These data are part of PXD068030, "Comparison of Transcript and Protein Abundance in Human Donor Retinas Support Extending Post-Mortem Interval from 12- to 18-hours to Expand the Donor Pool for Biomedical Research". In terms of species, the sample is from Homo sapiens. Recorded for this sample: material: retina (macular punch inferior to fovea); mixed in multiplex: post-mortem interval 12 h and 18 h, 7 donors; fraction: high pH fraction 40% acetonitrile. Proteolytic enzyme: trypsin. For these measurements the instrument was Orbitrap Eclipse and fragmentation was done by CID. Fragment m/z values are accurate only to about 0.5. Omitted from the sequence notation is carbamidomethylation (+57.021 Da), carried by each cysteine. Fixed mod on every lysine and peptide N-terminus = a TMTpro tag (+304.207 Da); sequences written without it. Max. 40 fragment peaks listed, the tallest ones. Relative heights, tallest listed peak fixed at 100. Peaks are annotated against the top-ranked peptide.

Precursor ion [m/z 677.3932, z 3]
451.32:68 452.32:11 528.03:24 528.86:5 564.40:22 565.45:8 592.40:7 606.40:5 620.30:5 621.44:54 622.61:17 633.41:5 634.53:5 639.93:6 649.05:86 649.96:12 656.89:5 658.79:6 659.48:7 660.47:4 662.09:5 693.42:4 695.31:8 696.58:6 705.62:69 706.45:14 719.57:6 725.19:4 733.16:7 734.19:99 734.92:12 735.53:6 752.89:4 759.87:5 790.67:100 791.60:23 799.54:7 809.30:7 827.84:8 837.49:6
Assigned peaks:
ion	m/z
y1	451.32
y1 isotope	452.32
y2	564.40
y2 isotope	565.45
b3	606.40
y3	621.44
y3 isotope	622.61
b10^2+	649.05
b4	693.42
b11^2+	705.62
b12^2+	734.19
b13^2+	790.67
b6	837.49
Best match: GLMSSGMSQLIGLK (very high)
Formula: C76[13C]14H158N18[15N]4O25S2
Calculated monoisotopic mass: 2029.1561 Da
Precursor mass error: +0.8 ppm
Explained intensity: 72%
Bond coverage: 7 of 13
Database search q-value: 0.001
Taxon: Homo sapiens